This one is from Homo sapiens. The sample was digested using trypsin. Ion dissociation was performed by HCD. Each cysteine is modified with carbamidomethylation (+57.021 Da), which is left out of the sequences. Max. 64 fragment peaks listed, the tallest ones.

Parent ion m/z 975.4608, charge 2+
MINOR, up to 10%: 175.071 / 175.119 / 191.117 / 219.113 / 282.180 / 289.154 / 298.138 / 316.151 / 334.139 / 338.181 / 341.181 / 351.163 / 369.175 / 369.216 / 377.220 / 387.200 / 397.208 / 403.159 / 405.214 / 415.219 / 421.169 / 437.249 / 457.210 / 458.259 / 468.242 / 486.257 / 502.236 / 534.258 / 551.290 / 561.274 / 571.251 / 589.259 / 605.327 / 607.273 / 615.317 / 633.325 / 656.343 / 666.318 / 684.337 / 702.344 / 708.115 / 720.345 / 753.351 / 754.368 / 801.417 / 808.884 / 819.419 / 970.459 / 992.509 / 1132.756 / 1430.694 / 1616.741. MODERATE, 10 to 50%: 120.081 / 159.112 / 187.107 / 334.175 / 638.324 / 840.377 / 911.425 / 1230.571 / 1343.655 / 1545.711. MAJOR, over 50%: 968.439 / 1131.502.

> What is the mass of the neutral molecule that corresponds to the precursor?
The expression (m/z − 1.00728) × 2 evaluates to 1948.907 Da.

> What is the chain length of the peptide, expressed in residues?
Number of residues: 18.

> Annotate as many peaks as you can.
120.081  Imm-F
159.112  a2
175.119  y1
187.107  b2
191.117  internal-FA-CO
219.113  internal-FA
298.138  internal-N[Deamidated]SL-H2O
316.151  internal-N[Deamidated]SL
334.139  internal-FAN[Deamidated]
334.175  b3
338.181  y2
377.220  a4
387.200  b4-H2O
405.214  b4
415.219  internal-N[Deamidated]SLV
421.169  internal-FAN[Deamidated]S
437.249  y3
534.258  y4-NH3
551.290  y4
589.259  b6-H2O
607.273  b6
638.324  y5
702.344  b7-H2O
720.345  b7
753.351  y6
801.417  b8-H2O
808.884  y15++
819.419  b8
840.377  y7
911.425  y8
968.439  y9
1131.502  y10
1230.571  y11
1343.655  y12
1430.694  y13
1545.711  y14
1616.741  y15

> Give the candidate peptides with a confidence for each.
SVFAN[Deamidated]SLVYGASDSNVYR
Confidence in the match: 99%
Competing matches: none in contention

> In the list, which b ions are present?
b2, b3, b4, b6, b7 and b8.

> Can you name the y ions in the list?
y1, y2, y3, y4, y5, y6, y7, y8, y9, y10, y11, y12, y13, y14 and y15.

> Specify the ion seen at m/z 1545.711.
m/z 1545.711, ion y14, the last 14 residues (NSLVYGASDSNVYR), charge 1+.

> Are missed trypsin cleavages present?
The peptide contains none.